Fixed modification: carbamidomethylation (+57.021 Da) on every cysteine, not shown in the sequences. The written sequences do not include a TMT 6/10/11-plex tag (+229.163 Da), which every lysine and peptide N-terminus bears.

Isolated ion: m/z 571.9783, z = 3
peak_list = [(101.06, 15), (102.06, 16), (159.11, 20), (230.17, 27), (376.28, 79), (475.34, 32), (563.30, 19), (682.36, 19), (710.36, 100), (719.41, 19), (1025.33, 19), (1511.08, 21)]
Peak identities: 376.28 y1; 475.34 y2; 719.41 y4; 710.36 b4; 563.30 b3-H2O; 682.36 a4; 102.06 imm. E; 230.17 whole tag
ID: YSTEVSVDEVK - 90%
Elemental formula: C70[13C]8H126N14[15N]2O26
Explained intensity: 81%
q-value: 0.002
Observed mass: 1712.913 Da

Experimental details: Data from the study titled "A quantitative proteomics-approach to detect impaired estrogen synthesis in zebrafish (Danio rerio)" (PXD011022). The sample is from Danio rerio. Sample conditions: material: testis; time: 21 days exposure. Digest: trypsin. The instrument was Q Exactive.